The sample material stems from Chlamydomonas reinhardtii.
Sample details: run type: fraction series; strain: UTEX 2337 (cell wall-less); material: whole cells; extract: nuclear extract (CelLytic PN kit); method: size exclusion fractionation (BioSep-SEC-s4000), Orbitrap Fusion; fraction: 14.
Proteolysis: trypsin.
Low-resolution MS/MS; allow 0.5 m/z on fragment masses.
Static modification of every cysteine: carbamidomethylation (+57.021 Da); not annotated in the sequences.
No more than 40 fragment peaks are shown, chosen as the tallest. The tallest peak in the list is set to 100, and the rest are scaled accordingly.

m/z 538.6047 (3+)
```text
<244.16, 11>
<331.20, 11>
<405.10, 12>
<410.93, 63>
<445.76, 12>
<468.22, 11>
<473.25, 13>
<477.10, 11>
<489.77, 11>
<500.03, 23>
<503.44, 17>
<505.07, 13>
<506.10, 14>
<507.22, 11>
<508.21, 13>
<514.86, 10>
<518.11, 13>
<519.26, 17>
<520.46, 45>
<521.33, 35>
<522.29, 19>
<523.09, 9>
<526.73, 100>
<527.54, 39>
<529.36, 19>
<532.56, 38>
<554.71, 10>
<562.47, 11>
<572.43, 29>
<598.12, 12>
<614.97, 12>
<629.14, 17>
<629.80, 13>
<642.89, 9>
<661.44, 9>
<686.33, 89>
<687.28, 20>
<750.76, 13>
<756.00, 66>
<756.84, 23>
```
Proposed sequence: ERPAGQEGGASTAAVGR
P(correct): 90%
Runners-up: nothing close
Molecular formula: C64H108N24O25
Matched intensity: 13%
Cleavages seen: 4 of 16
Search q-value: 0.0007
Neutral mass: 1612.792 Da
Ions assigned:
mz,ion
331.20,y3 +VGR
473.25,y5 +AA
661.44,y7 +ST
520.46,b11(2+)
532.56,precursor-18(3+)